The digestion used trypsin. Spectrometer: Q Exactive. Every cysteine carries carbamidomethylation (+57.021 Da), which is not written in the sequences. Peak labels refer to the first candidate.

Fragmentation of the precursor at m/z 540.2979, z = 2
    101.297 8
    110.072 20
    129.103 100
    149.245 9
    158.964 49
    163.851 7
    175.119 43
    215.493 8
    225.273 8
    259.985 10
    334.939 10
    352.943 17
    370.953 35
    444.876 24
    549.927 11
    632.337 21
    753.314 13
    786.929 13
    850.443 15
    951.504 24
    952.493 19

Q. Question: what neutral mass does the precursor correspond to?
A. Taking the proton mass 1.00728 off the m/z and then multiplying by 2 gives 1078.581 Da.

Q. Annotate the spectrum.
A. {"175.119": "y1", "632.337": "y5", "850.443": "y7", "951.504": "y8"}

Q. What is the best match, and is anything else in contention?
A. KTAFEEAKR
Confidence in the match: 99%

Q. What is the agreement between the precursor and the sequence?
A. Theoretical m/z = 540.2958, thus error = +3.8 ppm.